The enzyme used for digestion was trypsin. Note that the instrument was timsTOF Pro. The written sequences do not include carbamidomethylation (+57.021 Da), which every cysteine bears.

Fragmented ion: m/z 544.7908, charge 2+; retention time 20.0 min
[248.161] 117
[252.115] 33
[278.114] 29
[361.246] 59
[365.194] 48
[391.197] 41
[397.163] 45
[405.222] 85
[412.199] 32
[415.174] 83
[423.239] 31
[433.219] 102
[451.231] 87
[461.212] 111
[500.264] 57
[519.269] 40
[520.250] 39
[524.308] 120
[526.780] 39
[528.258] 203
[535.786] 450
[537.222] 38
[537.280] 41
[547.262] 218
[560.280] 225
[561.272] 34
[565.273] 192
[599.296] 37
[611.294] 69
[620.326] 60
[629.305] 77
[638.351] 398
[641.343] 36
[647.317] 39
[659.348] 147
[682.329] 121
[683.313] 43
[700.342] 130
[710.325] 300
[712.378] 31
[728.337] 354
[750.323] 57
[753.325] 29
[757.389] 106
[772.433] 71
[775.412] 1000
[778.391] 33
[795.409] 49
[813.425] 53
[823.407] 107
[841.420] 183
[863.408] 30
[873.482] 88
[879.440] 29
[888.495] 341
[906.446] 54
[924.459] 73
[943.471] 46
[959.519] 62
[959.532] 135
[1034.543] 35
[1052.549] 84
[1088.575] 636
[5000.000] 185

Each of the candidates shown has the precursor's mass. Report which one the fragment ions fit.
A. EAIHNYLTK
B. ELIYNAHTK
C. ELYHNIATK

Answer: A

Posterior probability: 99%
Fragment matches:
y2+	248.161
internal NY	278.114
y3+	361.246
internal IHN	365.194
internal NYL	391.197
internal HNY	415.174
b4-H2O+	433.219
b4+	451.231
y4+	524.308
internal IHNY	528.258
precursor-H2O++	535.786
a5+	537.280
b5-H2O+	547.262
b5+	565.273
y5+	638.351
a6+	700.342
b6-H2O+	710.325
b6+	728.337
y6+	775.412
a7+	813.425
b7-H2O+	823.407
b7+	841.420
y7+	888.495
b8-H2O+	924.459
y8+	959.532
precursor+	1088.575